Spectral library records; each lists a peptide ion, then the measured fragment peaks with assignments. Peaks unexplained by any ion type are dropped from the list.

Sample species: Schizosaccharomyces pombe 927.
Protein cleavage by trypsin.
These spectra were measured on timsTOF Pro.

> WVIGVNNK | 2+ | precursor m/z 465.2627
ion at 258.160, 5591 <a2>
ion at 261.153, 1398 <y2>
ion at 358.169, 5859 <y3-NH3>
ion at 375.195, 1398 <y3>
ion at 384.220, 2427 <int IGVN>
ion at 474.262, 3762 <y4>
ion at 514.263, 1473 <y5-NH3>
ion at 531.296, 9668 <y5>
ion at 644.370, 10000 <y6>
ion at 652.346, 1703 <b6-NH3>
ion at 743.442, 1309 <y7>
Assignment confidence: 99%

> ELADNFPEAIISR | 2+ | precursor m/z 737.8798
ion at 262.150, 387 <y2>
ion at 296.155, 467 <b3-H2O>
ion at 375.233, 1324 <y3>
ion at 393.228, 1023 <y7(2+)>
ion at 411.185, 978 <b4-H2O>
ion at 411.225, 828 <int PEAI>
ion at 466.762, 304 <y8(2+)>
ion at 488.328, 795 <y4>
ion at 526.219, 505 <b5-NH3>
ion at 672.294, 1407 <b6-H2O>
ion at 688.400, 792 <y6>
ion at 767.434, 435 <y7-H2O>
ion at 785.451, 10000 <y7>
ion at 932.524, 1821 <y8>
ion at 1046.561, 532 <y9>
ion at 1161.596, 692 <y10>
ion at 1232.628, 479 <y11>
Assignment confidence: 99%